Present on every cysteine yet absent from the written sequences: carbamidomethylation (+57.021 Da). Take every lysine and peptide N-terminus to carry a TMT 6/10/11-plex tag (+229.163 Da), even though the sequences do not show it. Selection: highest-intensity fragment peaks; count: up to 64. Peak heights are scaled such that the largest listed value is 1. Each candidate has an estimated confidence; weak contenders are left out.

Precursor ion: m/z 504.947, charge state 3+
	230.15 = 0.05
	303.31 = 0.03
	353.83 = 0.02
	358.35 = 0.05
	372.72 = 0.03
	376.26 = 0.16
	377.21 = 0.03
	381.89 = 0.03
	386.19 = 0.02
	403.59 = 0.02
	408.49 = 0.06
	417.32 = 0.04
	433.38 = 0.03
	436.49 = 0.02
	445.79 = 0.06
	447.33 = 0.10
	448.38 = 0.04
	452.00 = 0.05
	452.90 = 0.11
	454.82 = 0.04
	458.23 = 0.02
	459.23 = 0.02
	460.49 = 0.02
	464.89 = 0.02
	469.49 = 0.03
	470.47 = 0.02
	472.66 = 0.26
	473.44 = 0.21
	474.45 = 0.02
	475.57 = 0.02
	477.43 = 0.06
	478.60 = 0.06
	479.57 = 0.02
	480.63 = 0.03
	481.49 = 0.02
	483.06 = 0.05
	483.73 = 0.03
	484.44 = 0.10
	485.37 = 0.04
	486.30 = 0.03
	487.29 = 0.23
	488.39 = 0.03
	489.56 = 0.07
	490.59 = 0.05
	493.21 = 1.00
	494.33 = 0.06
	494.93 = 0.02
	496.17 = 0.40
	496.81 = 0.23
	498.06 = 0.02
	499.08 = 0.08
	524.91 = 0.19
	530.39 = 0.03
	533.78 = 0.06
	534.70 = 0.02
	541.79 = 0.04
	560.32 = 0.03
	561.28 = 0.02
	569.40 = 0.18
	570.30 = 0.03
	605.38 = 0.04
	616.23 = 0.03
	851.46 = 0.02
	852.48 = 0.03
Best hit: SQSSTSTTGAK
How sure: 0.90
Close rivals: none in contention
Modified residues: only the fixed ones
Monoisotopic mass: 1511.8197 Da
Backbone bonds with an ion: 4 of 10
Taxon: Homo sapiens
Measured neutral mass: 1511.819 Da
Order not fixed by the main ion series: S1-S6, T8-G9
Peak identities: b8-H2O++ = 496.17; y3-NH3 = 487.29; b9-H2O++ = 524.91; b10++ = 569.40; y1 = 376.26; y2 = 447.33; a2 = 417.32; y4 = 605.38; y1 iso1 = 377.21; y3-NH3 iso1 = 488.39; y5++ = 353.83

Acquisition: This one is from Homo sapiens. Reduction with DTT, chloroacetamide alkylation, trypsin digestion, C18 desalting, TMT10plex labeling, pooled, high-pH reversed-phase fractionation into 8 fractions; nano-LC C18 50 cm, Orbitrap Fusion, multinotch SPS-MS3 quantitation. Peptides were produced with trypsin as the protease. Run on Orbitrap Fusion, fragmented with CID. Fragment masses are of low resolution, good to about 0.5 m/z.